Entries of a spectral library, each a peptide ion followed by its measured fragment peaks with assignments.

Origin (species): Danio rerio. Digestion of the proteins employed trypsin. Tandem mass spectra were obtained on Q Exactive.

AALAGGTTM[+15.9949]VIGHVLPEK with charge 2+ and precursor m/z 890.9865
129.102: I = 85 [y1-H2O]
130.086: I = 65 [y1-NH3]
136.076: I = 58
143.081: I = 93 [b2]
147.113: I = 147 [y1]
157.133: I = 42 [internal AL-CO]
169.097: I = 28
175.119: I = 37
185.128: I = 46 [internal AL]
199.108: I = 75 [internal PE-CO]
200.103: I = 34
211.144: I = 162 [internal LP]
227.102: I = 167 [internal PE]
256.165: I = 531 [b3]
258.145: I = 65 [y2-H2O]
268.165: I = 39
271.140: I = 67
276.155: I = 80 [y2]
282.181: I = 32
284.159: I = 30
294.154: I = 67 [internal GHV]
299.206: I = 54 [a4]
313.187: I = 29 [internal ALAG]
327.202: I = 85 [b4]
328.160: I = 71
337.186: I = 38
339.203: I = 42
355.197: I = 60 [y3-H2O]
356.229: I = 39
373.208: I = 1000 [y3]
396.225: I = 28
407.240: I = 87 [internal VIGH]
413.249: I = 26 [a6]
441.245: I = 28 [b6]
486.292: I = 262 [y4]
506.310: I = 27
520.325: I = 67
524.281: I = 40 [b7-H2O]
525.297: I = 48
542.295: I = 29 [b7]
573.827: I = 34
585.360: I = 68 [y5]
619.392: I = 39
625.331: I = 42 [b8-H2O]
695.886: I = 30 [y14-CH4SO²⁺]
698.891: I = 88
699.390: I = 206
722.414: I = 115 [y6]
727.885: I = 42 [y14²⁺]
728.392: I = 50 [y14²⁺ 13C]
731.405: I = 39 [y15-CH4SO²⁺]
754.400: I = 48 [y15-H2O²⁺]
763.410: I = 60 [y15²⁺]
779.440: I = 279 [y7]
820.452: I = 32
855.464: I = 29 [y17²⁺]
859.483: I = 37
867.473: I = 32
870.413: I = 28
871.427: I = 39 [b10-H2O]
905.477: I = 48
941.459: I = 45
951.527: I = 40
969.486: I = 71
976.513: I = 29
991.593: I = 118 [y9]
1018.574: I = 64
1019.559: I = 26
1025.541: I = 40
1040.515: I = 32
1048.595: I = 47
1074.624: I = 78 [y10-CH4SO]
1082.565: I = 86
1089.604: I = 47
1132.613: I = 31 [b13-CH4SO]
1138.629: I = 76 [y10]
1153.601: I = 100
1168.607: I = 30 [a13]
1175.682: I = 95 [y11-CH4SO]
1196.612: I = 67 [b13]
1202.677: I = 30
1231.677: I = 42 [b14-CH4SO]
1239.677: I = 108 [y11]
1267.693: I = 46
1276.720: I = 37 [y12-CH4SO]
1295.677: I = 84 [b14]
1299.728: I = 42
1300.719: I = 52
1333.742: I = 69 [y13-CH4SO]
1340.723: I = 42 [y12]
1344.760: I = 80 [b15-CH4SO]
1390.764: I = 219 [y14-CH4SO]
1397.742: I = 73 [y13]
1408.759: I = 128 [b15]
1410.754: I = 38
1436.754: I = 29 [y14-H2O]
1454.766: I = 161 [y14]
1455.768: I = 177 [y14 13C]
1461.805: I = 89 [y15-CH4SO]
1525.816: I = 70 [y15]
P(correct): 0.99